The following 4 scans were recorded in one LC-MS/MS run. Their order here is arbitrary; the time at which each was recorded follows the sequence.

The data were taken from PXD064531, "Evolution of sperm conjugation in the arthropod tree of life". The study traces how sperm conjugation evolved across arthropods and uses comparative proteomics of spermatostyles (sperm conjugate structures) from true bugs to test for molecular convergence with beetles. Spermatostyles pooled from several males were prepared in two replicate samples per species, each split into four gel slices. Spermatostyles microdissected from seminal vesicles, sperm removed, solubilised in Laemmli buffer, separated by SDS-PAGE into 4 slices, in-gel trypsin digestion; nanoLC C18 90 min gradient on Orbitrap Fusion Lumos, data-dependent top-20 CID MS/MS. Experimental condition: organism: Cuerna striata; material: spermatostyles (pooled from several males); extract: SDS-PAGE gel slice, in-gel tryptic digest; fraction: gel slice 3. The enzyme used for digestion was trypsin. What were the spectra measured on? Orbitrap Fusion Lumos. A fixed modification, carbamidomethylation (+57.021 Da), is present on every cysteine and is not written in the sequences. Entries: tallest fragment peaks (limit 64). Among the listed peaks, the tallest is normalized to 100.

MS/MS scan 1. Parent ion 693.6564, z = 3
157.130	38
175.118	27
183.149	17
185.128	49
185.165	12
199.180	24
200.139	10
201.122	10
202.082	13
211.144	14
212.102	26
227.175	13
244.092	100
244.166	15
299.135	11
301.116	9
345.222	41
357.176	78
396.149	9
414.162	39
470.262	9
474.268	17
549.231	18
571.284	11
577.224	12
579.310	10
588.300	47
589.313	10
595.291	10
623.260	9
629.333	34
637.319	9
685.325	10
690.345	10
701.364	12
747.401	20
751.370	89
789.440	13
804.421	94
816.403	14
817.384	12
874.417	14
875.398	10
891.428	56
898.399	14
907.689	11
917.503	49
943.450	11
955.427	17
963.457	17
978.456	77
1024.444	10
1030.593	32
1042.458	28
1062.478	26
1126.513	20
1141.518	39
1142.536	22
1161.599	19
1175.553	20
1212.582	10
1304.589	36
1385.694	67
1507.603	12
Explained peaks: 175.118 -> y1, 185.128 -> b2, 299.135 -> internal-PNS, 345.222 -> y3, 414.162 -> internal-YYS, 474.268 -> y4, 571.284 -> y5-NH3, 577.224 -> internal-PNSDY, 579.310 -> b6-NH3, 588.300 -> y5, 751.370 -> y6, 874.417 -> b8, 891.428 -> y8-CH4SO, 898.399 -> y7, 955.427 -> y8, 978.456 -> y9-CH4SO, 1024.444 -> y9-H2O, 1042.458 -> y9, 1141.518 -> y10-CH4SO, 1304.589 -> y11-CH4SO
Best match: ALLPNSDYYSGM[Oxidation]YNQ[Deamidated]GLR - probable, 85%; ALLPNSDYYSGM[Oxidation]YN[Deamidated]QGLR - outside chance, 15%
Positional isomers that this scan does not fully resolve.
Elution time: 80.3 minutes

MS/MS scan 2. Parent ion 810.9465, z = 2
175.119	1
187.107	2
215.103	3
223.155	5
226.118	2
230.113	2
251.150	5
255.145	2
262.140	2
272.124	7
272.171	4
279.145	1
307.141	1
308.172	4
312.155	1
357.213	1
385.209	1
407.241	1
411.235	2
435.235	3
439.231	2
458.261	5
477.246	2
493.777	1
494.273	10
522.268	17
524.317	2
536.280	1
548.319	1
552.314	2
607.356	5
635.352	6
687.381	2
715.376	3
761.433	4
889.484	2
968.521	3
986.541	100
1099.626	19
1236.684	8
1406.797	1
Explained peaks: 175.119 -> y1, 187.107 -> a2, 215.103 -> b2, 223.155 -> internal-LH-CO, 226.118 -> internal-PQ, 251.150 -> internal-LH, 255.145 -> y2-NH3, 272.124 -> b3, 272.171 -> y2, 308.172 -> internal-GLH, 357.213 -> a4, 385.209 -> b4, 407.241 -> internal-VGLH, 435.235 -> y3, 439.231 -> internal-PQGGV, 493.777 -> y9²⁺, 494.273 -> a5, 522.268 -> b5, 548.319 -> y4, 552.314 -> internal-PQGGVL, 607.356 -> a6, 635.352 -> b6, 687.381 -> y6-NH3, 715.376 -> b14-NH3²⁺, 761.433 -> y7, 889.484 -> y8, 986.541 -> y9, 1099.626 -> y10, 1236.684 -> y11, 1406.797 -> y13
Best match: DVGLHLPQGGVLYPR - secure, 99%
Elution time: 84.1 minutes

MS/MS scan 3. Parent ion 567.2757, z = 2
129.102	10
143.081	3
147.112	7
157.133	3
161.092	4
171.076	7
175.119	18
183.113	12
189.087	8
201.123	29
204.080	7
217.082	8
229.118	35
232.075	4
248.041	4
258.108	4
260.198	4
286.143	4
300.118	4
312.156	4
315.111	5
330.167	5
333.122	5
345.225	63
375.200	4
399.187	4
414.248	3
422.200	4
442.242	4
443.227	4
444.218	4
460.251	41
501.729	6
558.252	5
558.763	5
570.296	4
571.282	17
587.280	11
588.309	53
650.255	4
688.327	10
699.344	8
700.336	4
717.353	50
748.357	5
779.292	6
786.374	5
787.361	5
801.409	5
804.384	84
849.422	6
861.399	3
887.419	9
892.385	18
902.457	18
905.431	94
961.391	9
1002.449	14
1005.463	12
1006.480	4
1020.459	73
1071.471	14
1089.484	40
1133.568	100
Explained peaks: 161.092 -> internal-TS-CO, 171.076 -> internal-TS-H2O, 175.119 -> y1, 189.087 -> internal-TS, 201.123 -> a2, 217.082 -> internal-DT, 229.118 -> b2, 258.108 -> internal-EQ, 286.143 -> y5-NH3²⁺, 312.156 -> b3-H2O, 330.167 -> b3, 345.225 -> y3, 399.187 -> b4-H2O, 442.242 -> y4-H2O, 443.227 -> y4-NH3, 444.218 -> y8-H2O²⁺, 460.251 -> y4, 501.729 -> y9-H2O²⁺, 558.763 -> precursor-NH3²⁺, 571.282 -> y5-NH3, 588.309 -> y5, 699.344 -> y6-H2O, 717.353 -> y6, 786.374 -> y7-H2O, 787.361 -> y7-NH3, 804.384 -> y7, 887.419 -> y8-H2O, 905.431 -> y8, 1002.449 -> y9-H2O, 1020.459 -> y9
Best match: LDTSEQN[Deamidated]GIR - secure, 99%
Elution time: 38.8 minutes

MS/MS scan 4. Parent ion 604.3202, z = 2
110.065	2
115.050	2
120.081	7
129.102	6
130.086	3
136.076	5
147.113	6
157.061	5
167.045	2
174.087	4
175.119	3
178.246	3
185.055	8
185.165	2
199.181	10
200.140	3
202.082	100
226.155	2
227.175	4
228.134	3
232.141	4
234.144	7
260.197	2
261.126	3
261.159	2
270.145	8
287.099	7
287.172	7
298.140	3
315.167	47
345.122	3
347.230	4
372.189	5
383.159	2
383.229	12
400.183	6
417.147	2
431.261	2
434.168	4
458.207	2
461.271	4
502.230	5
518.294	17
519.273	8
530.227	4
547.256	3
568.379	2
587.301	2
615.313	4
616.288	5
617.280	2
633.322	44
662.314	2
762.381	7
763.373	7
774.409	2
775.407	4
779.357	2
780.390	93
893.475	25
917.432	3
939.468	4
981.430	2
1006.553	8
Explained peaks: 120.081 -> imm. F, 129.102 -> y1-H2O, 130.086 -> y1-NH3, 147.113 -> y1, 174.087 -> a2, 185.055 -> b2-NH3, 199.181 -> internal-LI-CO, 200.140 -> internal-NL-CO, 202.082 -> b2, 227.175 -> internal-LI, 228.134 -> internal-NL, 234.144 -> y2, 261.159 -> internal-IF, 287.099 -> internal-N[Deamidated]GN, 287.172 -> a3, 298.140 -> b3-NH3, 315.167 -> b3, 347.230 -> y3, 372.189 -> internal-GNLS, 400.183 -> internal-N[Deamidated]GNL, 434.168 -> internal-FN[Deamidated]GN, 461.271 -> y4, 518.294 -> y5, 615.313 -> y6-H2O, 633.322 -> y6, 762.381 -> y7-H2O, 780.390 -> y7, 893.475 -> y8, 1006.553 -> y9
Best match: SNLIFN[Deamidated]GNLSK - secure, 98%
Elution time: 73.8 minutes